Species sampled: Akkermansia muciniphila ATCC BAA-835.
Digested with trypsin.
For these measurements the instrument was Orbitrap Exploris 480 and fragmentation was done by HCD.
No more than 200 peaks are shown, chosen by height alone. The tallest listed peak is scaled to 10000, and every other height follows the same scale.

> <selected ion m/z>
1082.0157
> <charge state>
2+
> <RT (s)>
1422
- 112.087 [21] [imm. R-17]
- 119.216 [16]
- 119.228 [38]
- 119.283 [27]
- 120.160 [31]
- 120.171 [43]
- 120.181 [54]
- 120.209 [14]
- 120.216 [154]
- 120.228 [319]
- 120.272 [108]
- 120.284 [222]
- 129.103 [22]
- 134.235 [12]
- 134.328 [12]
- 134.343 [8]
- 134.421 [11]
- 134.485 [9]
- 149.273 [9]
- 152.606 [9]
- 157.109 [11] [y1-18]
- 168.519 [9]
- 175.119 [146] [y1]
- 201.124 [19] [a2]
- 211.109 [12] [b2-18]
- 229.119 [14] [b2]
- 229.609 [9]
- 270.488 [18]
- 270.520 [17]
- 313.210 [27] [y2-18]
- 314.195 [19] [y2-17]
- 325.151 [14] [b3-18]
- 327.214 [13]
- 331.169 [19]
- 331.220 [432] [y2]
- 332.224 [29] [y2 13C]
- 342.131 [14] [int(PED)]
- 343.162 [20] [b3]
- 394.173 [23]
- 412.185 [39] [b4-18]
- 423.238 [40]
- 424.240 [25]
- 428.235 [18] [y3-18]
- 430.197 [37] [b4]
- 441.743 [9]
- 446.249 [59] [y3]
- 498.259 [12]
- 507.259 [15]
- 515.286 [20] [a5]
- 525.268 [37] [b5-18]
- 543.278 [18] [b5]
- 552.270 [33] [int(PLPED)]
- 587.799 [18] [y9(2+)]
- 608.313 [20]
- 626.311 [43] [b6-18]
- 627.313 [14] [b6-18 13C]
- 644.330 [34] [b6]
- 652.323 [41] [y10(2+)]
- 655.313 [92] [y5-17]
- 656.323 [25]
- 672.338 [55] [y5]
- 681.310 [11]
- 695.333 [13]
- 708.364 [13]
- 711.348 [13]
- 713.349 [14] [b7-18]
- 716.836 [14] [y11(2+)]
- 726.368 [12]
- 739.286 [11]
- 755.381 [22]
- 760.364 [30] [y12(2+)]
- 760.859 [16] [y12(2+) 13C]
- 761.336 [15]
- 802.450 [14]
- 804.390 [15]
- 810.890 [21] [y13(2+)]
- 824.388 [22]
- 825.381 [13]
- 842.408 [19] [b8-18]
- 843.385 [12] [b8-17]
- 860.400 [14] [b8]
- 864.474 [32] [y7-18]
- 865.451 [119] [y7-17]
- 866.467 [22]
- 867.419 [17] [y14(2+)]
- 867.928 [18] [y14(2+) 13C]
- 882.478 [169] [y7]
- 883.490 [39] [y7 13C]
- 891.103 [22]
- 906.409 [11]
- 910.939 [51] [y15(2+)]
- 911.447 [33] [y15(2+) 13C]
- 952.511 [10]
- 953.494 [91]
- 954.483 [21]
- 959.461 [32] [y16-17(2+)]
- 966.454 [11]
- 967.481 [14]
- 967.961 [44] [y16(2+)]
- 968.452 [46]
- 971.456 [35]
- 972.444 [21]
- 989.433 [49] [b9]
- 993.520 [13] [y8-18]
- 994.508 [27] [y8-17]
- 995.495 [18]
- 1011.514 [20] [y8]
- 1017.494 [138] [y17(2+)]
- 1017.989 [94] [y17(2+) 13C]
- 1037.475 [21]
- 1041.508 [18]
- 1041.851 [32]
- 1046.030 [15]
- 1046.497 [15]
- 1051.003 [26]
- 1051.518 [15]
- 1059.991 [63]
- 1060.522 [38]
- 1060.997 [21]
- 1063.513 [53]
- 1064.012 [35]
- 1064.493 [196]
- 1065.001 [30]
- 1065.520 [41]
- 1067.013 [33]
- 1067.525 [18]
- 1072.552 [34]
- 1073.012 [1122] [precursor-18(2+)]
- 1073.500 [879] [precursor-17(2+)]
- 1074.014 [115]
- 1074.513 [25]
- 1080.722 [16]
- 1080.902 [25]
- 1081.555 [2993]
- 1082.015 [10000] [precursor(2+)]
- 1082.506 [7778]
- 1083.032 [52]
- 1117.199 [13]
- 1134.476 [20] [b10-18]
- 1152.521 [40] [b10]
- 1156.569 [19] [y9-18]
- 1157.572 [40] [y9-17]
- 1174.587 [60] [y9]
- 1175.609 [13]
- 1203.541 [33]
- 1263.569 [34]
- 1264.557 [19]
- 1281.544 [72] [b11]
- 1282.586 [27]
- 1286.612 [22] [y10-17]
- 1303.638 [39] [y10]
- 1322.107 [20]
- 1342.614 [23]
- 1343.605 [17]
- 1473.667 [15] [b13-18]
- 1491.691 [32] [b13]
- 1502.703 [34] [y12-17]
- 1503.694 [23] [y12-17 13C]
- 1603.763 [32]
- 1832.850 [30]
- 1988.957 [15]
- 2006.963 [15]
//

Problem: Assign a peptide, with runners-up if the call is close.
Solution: EVNSLTSEEYEPLPEDRR, confident

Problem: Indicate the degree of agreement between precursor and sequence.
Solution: A theoretical m/z of 1082.0137 puts the error at +1.9 ppm.